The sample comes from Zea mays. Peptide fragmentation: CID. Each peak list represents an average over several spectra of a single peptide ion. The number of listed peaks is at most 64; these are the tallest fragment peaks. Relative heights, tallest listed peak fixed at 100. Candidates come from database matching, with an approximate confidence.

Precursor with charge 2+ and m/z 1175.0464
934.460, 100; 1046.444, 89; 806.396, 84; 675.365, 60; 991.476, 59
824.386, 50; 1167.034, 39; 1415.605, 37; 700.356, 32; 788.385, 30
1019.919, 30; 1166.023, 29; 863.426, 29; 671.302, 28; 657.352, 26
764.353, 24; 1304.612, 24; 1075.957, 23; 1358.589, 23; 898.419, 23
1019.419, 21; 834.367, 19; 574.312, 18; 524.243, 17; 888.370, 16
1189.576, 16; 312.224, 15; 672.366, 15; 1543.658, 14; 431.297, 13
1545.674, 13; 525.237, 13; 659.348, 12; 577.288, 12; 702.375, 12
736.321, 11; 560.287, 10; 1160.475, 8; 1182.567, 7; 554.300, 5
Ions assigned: y4 (524.24) | y5 +F (671.30) | y6 +Y (834.37) | y8 +PD (1046.44) | y9 +N (1160.48) | y11 +PT (1358.59) | y12 +G (1415.61) | y14 +GA (1543.66) | y16++ +TM (888.37) | y18++ +FD (1019.42) | y19++ +L (1075.96) | b3 +VVL (312.22) | b5 +FD (574.31) | b6 +T (675.37) | b7 +M (806.40) | b8 +G (863.43) | b9 +A (934.46) | b10 +G (991.48) | b12 +PT (1189.58) | b6-H2O (657.35) | b7-H2O (788.39) | p-H2O++ (1166.02) | y18++ isotope (1019.92)
Putative peptide: VVLFDTMGAGPTNPDYFDFSR (high)
Chemical formula: C107H153N25O33S; Calculated monoisotopic mass: 2348.0783 Da; Share of listed intensity explained: 72%; Residues whose order the peaks leave open: F4-D5, P11-T12, P14-D15, D18-R21